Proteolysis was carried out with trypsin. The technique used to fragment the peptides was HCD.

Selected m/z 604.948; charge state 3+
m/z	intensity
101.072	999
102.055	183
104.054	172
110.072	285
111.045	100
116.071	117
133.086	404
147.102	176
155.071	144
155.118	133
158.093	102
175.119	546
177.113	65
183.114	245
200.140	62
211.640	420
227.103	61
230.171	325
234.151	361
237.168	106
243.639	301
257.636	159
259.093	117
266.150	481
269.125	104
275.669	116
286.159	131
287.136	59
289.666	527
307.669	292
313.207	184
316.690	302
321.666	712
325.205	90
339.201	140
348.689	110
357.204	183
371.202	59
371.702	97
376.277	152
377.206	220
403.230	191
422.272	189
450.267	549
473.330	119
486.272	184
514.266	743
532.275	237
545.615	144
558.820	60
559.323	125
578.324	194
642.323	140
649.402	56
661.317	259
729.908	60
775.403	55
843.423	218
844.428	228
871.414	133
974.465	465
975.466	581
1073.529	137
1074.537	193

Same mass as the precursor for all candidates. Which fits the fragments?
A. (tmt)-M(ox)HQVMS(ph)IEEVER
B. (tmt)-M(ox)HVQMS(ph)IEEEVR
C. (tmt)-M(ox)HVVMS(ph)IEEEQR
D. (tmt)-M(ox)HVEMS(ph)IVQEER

A - (tmt)-M(ox)HQVMS(ph)IEEVER.

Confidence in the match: very strong, 99%
Identified fragments: 101.072: Imm-Q, 102.055: Imm-E, 104.054: Imm-M, 110.072: Imm-H, 158.093: y1-NH3, 175.119: y1, 230.171: tag ion, 257.636: b2++, 287.136: y2-NH3, 321.666: b3++, 371.202: b4++, 377.206: b1, 403.230: y3, 450.267: b2-CH4SO, 486.272: a2, 514.266: b2, 532.275: y4, 578.324: b3-CH4SO, 642.323: b3, 661.317: y5, 843.423: y7-H3PO4, 844.428: y7-H3PO4 iso1, 974.465: y8-H3PO4, 1073.529: y9-H3PO4